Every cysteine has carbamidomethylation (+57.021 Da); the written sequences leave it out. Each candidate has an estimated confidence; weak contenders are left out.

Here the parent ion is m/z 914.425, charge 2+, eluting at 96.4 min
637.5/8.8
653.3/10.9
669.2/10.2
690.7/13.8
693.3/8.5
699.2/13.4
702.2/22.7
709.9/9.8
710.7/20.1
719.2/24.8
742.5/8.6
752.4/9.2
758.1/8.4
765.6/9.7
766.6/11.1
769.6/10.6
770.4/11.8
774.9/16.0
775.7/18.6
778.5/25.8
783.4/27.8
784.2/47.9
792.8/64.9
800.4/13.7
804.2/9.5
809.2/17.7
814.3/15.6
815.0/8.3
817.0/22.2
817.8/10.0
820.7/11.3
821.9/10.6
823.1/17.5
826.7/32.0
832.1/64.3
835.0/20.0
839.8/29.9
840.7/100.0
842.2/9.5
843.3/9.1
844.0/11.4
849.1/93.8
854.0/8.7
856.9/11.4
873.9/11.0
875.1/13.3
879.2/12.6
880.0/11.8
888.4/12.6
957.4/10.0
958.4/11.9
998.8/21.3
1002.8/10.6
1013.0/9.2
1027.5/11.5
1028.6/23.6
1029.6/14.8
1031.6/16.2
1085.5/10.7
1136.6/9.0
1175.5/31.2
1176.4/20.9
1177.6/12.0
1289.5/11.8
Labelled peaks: {"849.1": "b15 2+", "792.8": "b14 2+", "1175.5": "b11", "1028.6": "b10", "1176.4": "b11 isotope", "1029.6": "b10 isotope", "800.4": "y6", "1289.5": "b12", "1027.5": "y8", "653.3": "y5", "957.4": "b9"}
Assignment: DANGNSNQRAFNM(+15.99)FIL 0.99
Elemental formula: C77H118N24O26S
Theoretical neutral mass: 1826.8370 Da
Intensity explained: 25%
Backbone bonds with an ion: 7 of 15
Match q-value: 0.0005
Source protein: Elongation factor 2 (eft201, O14460)
Organism: Schizosaccharomyces pombe
Neutral mass: 1826.835 Da
Residues whose order the peaks leave open: D1-Q8, M13-F14

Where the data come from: Origin (species): Schizosaccharomyces pombe OY26. Experimental condition: strain: oy26; material: whole cell lysate; extract: in-gel digest with AspN. The digest was prepared with Asp-N. Instrument: LTQ Orbitrap Elite (fragmentation by CID). The fragment scans are low resolution (about ±0.5 m/z).